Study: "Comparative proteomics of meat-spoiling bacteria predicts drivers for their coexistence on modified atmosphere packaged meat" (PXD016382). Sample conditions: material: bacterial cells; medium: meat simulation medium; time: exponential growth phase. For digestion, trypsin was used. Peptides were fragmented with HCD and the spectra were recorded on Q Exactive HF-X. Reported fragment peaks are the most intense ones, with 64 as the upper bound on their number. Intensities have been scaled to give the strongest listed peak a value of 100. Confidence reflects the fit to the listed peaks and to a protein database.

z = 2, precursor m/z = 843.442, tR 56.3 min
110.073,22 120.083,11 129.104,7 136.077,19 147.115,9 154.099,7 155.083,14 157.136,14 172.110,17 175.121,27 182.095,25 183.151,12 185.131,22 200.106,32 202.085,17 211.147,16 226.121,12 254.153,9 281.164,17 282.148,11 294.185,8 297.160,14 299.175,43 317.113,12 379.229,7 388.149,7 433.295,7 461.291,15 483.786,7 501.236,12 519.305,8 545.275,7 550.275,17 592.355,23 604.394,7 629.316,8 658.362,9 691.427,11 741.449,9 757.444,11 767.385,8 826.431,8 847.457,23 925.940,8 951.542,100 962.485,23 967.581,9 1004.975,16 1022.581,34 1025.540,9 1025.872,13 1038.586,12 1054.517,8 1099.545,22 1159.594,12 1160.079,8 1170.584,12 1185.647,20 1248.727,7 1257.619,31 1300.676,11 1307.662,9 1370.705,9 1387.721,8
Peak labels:
y1	147.115
y2	294.185
y5	592.355
y6	691.427
y8	951.542
y9	1022.581
y10	1185.647
y11	1300.676
b2	185.131
b3	299.175
b5	501.236
y1-H2O	129.104
b3-H2O	281.164
b3-NH3	282.148
a2	157.136
int NSD	317.113
int ANSD	388.149
int PYVGQL	658.362
imm. F	120.083
imm. Y	136.077
Peptide call: LANSDYAPYVGQLFK (confidence 99%)
Modified residues: none; Elemental formula: C79H116N18O23; Precursor neutral mass: 1684.869 Da
Probable second peptide in the scan: QAVPLIHPQAPLVGTGMEYISAHDSGAALIC(+57.02)R (4+, m/z 843.95): y1 175.121, b2 200.106, y8 847.457, y9 962.485, y10 1099.545, y11 1170.584, y12 1257.619, y13 1370.705